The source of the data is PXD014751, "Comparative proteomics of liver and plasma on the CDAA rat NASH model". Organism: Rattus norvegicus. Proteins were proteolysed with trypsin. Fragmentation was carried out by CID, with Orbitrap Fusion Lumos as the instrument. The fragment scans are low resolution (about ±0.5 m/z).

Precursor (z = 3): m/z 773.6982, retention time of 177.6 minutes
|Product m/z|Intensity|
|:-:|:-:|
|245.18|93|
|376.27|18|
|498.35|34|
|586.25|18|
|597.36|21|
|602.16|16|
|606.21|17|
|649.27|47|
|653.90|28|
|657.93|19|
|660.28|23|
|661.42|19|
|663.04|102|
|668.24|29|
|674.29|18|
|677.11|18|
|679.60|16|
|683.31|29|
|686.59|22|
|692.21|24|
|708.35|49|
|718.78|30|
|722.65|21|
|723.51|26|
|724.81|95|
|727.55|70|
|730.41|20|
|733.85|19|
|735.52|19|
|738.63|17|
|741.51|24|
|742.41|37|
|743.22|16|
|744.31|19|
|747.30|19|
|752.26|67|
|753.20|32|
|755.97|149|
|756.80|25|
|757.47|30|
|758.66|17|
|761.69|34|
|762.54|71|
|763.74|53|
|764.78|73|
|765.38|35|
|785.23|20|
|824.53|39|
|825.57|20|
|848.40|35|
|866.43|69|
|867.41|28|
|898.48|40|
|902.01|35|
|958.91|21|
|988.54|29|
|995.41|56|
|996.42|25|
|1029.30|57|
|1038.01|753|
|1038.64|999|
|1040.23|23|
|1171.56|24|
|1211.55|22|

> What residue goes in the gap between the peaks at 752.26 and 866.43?
The spacing comes out at 114.17. That corresponds to asparagine (N), residue mass 114.04.

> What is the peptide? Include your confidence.
[+229.1629]-TSDSDIFTDIENPSSHVPE
Conf.: 99%

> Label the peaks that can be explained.
245.18  y2
663.04  b10²⁺ or y12²⁺
752.26  y7
753.20  y7 13C
866.43  y8
988.54  b16²⁺
1038.01  b17²⁺
1211.55  b9

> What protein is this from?
Fibrinogen alpha chain (Fga, P06399), residues 482 to 500; the same sequence is also encoded elsewhere (other genes: 1).